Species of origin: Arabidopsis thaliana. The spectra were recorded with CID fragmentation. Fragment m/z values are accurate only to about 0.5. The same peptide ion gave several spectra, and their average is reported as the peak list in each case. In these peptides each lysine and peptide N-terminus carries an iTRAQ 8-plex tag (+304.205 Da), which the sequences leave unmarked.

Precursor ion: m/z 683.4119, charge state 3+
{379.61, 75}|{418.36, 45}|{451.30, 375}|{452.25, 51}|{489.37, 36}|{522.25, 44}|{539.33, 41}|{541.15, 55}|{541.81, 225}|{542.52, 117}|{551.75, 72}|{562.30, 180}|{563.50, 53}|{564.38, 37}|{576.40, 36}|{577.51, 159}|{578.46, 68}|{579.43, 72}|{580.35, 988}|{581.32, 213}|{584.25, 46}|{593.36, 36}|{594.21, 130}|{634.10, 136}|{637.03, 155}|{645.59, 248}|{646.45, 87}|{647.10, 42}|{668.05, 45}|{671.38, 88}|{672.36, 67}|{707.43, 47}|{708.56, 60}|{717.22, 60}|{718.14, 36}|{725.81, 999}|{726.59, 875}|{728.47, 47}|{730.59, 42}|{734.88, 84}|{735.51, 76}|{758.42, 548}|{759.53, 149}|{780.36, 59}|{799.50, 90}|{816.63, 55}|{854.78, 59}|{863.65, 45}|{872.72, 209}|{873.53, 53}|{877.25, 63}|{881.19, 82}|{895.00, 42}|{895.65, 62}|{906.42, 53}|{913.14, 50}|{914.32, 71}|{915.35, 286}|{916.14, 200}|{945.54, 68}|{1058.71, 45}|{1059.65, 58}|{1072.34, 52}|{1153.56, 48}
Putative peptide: LAGVIPNLADTVEK
Confidence: very strong
Modified residues: only the fixed ones
Chemical formula: C78[13C]14H158N22[15N]2O27
Explained intensity: 52%
Bond coverage: 7 of 13
Protein: Eukaryotic translation initiation factor 3 subunit A (TIF3A1, Q9LD55)
Position in protein: 546-559
Organism: Arabidopsis thaliana
Marked peaks: 451.30 is y(1), 580.35 is y(2), 418.36 is b(1), 489.37 is b(2), 758.42 is b(5), 541.81 is b(8)^2, 1153.56 is b(9), 577.51 is b(9)^2, 734.88 is b(12)^2, 799.50 is b(13)^2, 562.30 is y(2)-18, 637.03 is y(9)-18^2, 725.81 is b(12)-18^2, 645.59 is b(4) or y(9)^2, 452.25 is y(1)+i, 581.32 is y(2)+i, 759.53 is b(5)+i